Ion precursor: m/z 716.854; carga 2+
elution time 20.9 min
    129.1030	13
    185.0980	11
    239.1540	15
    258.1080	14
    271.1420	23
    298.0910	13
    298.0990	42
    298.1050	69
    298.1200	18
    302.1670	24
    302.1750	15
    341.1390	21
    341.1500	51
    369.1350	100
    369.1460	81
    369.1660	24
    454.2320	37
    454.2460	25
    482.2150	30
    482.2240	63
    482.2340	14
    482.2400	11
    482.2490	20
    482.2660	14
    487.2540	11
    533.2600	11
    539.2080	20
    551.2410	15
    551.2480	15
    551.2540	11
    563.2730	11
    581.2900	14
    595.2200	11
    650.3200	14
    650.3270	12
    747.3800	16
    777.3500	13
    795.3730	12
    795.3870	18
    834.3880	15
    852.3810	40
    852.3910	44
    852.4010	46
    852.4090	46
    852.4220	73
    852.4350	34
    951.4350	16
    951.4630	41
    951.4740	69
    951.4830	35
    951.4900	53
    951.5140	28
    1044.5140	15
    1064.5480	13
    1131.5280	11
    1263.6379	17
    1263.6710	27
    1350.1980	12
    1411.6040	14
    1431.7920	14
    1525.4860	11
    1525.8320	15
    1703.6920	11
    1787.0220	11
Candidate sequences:
#1 (pyro)-QDAAIVGYKDSPSV (prob. 99%)
Formula: C63H97N15O23 | Monoisotopic mass: 1431.6882 Da | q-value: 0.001 | Protein: Profilin-1 (PFN1, P07737) | Protein positions: 18-31 | Neutral mass: 1431.693 Da | Order taken from the database: Q1-A3, Y8-D10, P12-V14
What each peak is: 258.1080 = internal DAA, 298.1050 = b3, 302.1750 = y3, 369.1350 = b4, 454.2320 = a5, 482.2240 = b5, 563.2730 = b6-H2O, 581.2900 = b6, 795.3870 = y7, 834.3880 = y8-H2O, 852.4090 = y8, 951.4740 = y9, 1044.5140 = b10, 1064.5480 = y10, 1131.5280 = b11

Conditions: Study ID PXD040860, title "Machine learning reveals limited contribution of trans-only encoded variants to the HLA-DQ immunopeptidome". Derived from Homo sapiens. Was there a digestion step? No, the peptides were measured without protease treatment. The measurements were made on TripleTOF 5600.